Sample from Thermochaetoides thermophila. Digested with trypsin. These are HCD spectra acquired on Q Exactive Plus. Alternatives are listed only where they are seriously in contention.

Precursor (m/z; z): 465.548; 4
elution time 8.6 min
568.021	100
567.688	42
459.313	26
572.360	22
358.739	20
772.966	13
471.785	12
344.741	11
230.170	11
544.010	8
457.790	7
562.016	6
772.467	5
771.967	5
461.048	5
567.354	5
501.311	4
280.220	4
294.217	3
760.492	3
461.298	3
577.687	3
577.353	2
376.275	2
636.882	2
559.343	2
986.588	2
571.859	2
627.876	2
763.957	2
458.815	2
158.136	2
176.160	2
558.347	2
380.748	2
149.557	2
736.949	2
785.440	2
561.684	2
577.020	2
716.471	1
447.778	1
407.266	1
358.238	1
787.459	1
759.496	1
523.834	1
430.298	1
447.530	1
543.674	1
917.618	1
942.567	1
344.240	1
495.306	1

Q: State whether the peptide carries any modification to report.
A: Yes. What should be reported: a TMT 6/10/11-plex tag on the N-terminus, a TMT 6/10/11-plex tag on K1, a TMT 6/10/11-plex tag on K7 and a TMT 6/10/11-plex tag on K8.

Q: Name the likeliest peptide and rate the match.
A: [TMT6plex]-K[TMT6plex]EPEPSK[TMT6plex]K[TMT6plex], probability 0.99

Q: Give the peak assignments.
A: 459.313 (y4++) | 572.360 (y6++) | 358.739 (b2++) | 471.785 (b4++) | 230.170 (whole tag) | 461.048 (p-H2O++++) | 294.217 (b1++) | 461.298 (p-H2O++++ isotope) | 376.275 (y1+) | 636.882 (y7++) | 627.876 (y7-H2O++) | 716.471 (b2+) | 407.266 (b3++) | 523.834 (y5++) | 917.618 (y4+) | 942.567 (b4+) | 495.306 (b7+++)

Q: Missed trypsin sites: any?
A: Yes, 2: after K1 and K7.

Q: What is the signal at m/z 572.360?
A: At m/z 572.360: y6++, corresponding to the last 6 residues (PEPSKK), charge 2+.

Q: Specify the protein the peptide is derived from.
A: Putative heat shock protein (CTHT_0055270, G0SBY8, Chaetomium thermophilum), residues 226 to 233.